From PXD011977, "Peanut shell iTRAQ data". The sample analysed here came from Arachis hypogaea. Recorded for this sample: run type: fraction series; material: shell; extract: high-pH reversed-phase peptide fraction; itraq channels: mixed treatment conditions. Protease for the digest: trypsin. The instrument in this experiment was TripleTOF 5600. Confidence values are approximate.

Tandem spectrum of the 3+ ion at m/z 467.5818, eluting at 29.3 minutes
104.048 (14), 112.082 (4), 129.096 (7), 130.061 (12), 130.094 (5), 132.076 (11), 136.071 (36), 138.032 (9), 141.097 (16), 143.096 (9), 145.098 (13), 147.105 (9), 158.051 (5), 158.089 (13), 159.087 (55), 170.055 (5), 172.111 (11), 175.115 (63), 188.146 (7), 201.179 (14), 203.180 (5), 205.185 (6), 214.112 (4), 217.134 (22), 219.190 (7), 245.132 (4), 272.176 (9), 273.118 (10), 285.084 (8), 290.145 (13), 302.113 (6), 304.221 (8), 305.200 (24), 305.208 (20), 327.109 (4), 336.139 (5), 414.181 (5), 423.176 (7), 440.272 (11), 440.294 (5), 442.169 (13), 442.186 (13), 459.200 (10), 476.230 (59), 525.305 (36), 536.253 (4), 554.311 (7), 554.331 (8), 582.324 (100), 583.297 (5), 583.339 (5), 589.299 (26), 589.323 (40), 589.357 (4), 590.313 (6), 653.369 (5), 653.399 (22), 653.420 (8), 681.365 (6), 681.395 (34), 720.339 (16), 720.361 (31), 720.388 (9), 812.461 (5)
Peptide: [iTRAQ8plex]-YGGVMLWDR, 0.95
Matched intensity: 34% | Precursor neutral mass: 1399.724 Da | Stretches of unproven order: Y1-G2, D8-R9
Fragment matches: 273.118 y2-NH3, 290.145 y2, 459.200 y3-NH3, 476.230 y3, 525.305 b2, 554.331 a3, 582.324 b3, 589.299 y4, 653.399 a4, 681.395 b4, 720.339 y5